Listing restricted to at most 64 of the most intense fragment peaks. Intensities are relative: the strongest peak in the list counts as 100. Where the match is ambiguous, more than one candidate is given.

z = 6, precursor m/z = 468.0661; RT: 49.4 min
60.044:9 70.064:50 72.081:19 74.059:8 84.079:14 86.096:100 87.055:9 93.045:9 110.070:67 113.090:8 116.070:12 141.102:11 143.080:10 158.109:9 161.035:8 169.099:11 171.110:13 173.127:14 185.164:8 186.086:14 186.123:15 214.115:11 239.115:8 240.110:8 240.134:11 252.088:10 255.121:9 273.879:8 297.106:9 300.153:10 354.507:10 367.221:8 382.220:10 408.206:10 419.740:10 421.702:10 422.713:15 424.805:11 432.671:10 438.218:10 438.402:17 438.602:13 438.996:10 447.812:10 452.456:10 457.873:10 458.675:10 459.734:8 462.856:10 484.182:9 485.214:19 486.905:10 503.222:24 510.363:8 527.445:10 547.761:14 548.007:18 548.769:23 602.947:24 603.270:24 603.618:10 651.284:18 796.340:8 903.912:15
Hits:
1. HTYTIPANVPGTHLYHC(cam)HYQTHR [60%]
Precursor neutral mass: 2802.353 Da
Peak identities: 70.064 -> immonium P, 72.081 -> immonium V, 74.059 -> immonium T, 86.096 -> immonium L/I, 87.055 -> immonium N, 110.070 -> immonium H, 239.115 -> b2, 485.214 -> b4-18, 503.222 -> b4, 602.947 -> y14^3, 651.284 -> y9^2, 903.912 -> y14^2

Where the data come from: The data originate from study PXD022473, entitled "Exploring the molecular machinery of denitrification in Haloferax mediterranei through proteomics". The sample originates from Haloferax mediterranei ATCC 33500. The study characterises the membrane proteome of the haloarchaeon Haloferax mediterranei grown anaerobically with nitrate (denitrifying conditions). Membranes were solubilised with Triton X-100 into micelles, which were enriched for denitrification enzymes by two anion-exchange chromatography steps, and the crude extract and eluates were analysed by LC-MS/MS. Experimental condition: strain: R-4 (ATCC 33500); material: membrane fraction (detergent micelles); genotype: wild type; treatment: anaerobic with 50 mM nitrate (denitrifying); time: 6 days anaerobic incubation; medium: 20% salt water with 0.5% yeast extract; extract: Triton X-100 solubilised membrane proteins; method: reversed-phase peptide LC, positive ESI QTOF, Auto MS/MS. The digestion used trypsin. Fragment ions were generated by CID.